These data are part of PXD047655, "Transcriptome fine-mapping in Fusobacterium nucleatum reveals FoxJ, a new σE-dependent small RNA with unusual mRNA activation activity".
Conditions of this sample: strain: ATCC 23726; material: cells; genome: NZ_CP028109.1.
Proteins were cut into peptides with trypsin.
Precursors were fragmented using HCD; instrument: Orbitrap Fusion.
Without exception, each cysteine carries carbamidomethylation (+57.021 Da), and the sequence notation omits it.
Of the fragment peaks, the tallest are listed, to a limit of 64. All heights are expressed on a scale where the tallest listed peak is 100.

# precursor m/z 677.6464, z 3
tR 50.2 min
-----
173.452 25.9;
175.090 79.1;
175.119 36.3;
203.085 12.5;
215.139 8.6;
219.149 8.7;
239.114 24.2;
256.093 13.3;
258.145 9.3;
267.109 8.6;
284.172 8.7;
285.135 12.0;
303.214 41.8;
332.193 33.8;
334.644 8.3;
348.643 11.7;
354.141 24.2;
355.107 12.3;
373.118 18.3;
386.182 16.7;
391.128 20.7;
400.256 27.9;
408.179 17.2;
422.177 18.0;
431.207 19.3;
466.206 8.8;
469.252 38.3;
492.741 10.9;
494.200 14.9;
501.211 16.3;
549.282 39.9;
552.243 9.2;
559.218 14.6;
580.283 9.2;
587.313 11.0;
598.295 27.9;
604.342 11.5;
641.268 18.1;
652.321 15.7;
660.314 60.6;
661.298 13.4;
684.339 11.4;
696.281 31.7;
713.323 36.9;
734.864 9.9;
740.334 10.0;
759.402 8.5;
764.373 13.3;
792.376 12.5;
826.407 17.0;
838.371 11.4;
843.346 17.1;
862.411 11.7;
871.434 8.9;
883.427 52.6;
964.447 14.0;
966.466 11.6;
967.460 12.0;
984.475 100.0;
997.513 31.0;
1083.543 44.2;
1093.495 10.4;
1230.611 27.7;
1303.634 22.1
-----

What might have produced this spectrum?
NEM[+15.9949]VTHPLEEACSVDKR
How sure: 0.99

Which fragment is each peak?
  175.119 y1
  303.214 y2
  373.118 b3-18
  391.128 b3
  587.313 y5-17
  604.342 y5
  652.321 y11^2
  764.373 y6
  964.447 y8
  1093.495 y9
  1303.634 y11

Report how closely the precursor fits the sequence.
Calculated m/z: 677.6472; error: -1.2 ppm.

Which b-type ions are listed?
b3.

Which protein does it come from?
ATP-dependent 6-phosphofructokinase (pfkA, Q8RG98), residues 291 to 307.

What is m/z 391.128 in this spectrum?
mz=391.128; ion=b3; description=the first 3 residues (NEM), charge 1+